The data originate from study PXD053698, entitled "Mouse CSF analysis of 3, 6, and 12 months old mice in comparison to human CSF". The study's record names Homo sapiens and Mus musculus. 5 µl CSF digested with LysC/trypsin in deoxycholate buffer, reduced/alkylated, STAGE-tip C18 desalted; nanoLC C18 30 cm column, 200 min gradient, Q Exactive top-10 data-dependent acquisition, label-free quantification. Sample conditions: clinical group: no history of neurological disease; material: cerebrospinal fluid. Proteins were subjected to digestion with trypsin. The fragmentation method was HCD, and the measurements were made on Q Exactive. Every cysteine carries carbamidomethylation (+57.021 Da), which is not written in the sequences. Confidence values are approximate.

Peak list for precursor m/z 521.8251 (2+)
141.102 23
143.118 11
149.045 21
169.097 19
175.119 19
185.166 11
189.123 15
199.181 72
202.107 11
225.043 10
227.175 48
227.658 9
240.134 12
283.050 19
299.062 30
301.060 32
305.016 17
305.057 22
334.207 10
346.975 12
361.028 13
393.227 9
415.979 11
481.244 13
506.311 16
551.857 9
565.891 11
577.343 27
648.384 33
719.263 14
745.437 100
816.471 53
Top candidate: LLAPAALAFR
Reliability: 99%
Formula: C50H83N13O11; Precursor error: +2.1 ppm; Explained intensity: 59%; Bonds covered: 7 of 9; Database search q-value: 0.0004; Residues whose order the peaks leave open: A8-F9
Interpreted peaks: {"y1": 175.119, "y3": 393.227, "y4": 506.311, "y5": 577.343, "y6": 648.384, "y7": 745.437, "y8": 816.471, "b2": 227.175, "a2": 199.181, "internal-AP-CO": 141.102, "internal-AP": 169.097, "internal-APA": 240.134}